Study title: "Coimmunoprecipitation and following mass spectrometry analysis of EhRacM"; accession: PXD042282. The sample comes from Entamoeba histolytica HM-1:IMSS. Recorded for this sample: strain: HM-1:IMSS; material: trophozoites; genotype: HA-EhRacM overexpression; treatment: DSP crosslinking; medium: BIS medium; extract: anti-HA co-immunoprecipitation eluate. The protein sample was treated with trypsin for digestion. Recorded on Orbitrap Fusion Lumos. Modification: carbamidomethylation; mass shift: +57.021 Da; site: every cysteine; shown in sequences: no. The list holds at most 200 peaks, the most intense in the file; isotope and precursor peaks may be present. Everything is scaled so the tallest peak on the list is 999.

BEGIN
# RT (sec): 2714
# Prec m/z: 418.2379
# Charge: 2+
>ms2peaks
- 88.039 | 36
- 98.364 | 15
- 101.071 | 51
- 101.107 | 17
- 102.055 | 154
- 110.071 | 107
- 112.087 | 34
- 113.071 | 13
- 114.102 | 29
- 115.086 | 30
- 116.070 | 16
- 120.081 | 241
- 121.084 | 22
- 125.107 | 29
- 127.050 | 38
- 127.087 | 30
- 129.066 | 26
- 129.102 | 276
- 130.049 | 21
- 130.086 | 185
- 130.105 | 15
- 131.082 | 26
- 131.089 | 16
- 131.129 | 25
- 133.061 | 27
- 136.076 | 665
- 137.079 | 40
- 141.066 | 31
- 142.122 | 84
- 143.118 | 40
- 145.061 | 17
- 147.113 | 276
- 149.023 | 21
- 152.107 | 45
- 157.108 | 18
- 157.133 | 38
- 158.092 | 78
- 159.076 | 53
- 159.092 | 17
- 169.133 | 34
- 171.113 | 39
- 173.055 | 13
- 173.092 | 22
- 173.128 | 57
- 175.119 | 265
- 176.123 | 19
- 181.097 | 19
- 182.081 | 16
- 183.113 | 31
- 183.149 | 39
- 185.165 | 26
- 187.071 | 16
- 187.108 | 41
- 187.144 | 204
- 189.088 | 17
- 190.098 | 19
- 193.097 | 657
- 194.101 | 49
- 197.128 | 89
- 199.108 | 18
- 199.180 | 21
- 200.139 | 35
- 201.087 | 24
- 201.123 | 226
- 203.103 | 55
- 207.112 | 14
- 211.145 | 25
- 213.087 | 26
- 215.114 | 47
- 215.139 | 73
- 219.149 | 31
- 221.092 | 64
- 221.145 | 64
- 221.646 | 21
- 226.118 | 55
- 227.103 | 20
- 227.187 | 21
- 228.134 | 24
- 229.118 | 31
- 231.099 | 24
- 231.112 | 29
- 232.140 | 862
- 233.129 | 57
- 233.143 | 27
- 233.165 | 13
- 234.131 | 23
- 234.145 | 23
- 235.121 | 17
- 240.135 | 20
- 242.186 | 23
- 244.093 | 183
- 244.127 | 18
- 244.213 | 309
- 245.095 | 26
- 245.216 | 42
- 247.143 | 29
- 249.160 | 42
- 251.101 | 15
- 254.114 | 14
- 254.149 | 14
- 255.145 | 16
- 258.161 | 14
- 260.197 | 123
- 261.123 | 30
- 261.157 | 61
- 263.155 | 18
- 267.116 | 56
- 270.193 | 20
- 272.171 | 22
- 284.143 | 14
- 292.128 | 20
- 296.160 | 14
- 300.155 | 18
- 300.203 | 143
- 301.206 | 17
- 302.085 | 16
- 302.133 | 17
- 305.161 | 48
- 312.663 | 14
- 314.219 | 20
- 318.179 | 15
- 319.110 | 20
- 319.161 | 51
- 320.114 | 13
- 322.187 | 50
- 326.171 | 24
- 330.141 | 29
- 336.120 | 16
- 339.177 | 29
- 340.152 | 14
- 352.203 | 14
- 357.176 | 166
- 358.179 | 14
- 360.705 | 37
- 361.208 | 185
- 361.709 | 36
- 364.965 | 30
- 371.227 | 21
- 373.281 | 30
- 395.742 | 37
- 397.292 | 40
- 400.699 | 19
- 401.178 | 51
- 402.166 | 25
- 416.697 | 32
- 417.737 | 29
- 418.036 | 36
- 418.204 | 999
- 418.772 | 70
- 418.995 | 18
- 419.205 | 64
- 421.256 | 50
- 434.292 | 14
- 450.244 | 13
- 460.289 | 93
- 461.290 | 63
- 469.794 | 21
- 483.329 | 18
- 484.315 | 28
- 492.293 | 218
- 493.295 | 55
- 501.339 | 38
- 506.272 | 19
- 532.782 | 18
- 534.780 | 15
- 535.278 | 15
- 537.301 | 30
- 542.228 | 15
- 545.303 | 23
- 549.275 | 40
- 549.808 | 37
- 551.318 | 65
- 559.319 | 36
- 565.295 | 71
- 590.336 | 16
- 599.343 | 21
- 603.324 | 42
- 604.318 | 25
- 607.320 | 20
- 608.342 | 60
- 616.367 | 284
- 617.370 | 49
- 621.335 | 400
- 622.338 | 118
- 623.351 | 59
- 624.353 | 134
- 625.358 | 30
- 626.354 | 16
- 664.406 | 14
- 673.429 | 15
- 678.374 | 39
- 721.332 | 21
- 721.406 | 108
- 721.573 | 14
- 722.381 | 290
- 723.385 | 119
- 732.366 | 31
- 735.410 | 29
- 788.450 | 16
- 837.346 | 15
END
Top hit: LTEAVFR
Estimated probability: 0.99
Other possibilities: none
Modifications: none
Calculated mass: 834.4600 Da
Precursor mass error: +1.5 ppm
Explained intensity: 20%
Backbone bonds with an ion: 6 of 6
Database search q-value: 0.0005
Source protein: HEAT repeat domain containing protein (EHI_068630, C4LU53)
Location: 32-38
Species: Entamoeba histolytica
Neutral mass: 834.461 Da
Stretches of unproven order: none
Assigned peaks: [(102.055, "Imm-E"), (112.087, "Imm-R-NH3"), (120.081, "Imm-F"), (121.084, "Imm-F isotope"), (157.108, "y1-H2O"), (158.092, "y1-NH3"), (175.119, "y1"), (176.123, "y1 isotope"), (187.144, "a2"), (197.128, "b2-H2O"), (215.139, "b2"), (300.155, "int. EAV"), (302.133, "int. TEA"), (305.161, "y2-NH3"), (318.179, "int. AVF"), (322.187, "y2"), (326.171, "b3-H2O"), (421.256, "y3"), (492.293, "y4"), (493.295, "y4 isotope"), (603.324, "y5-H2O"), (621.335, "y5"), (622.338, "y5 isotope"), (722.381, "y6"), (723.385, "y6 isotope")]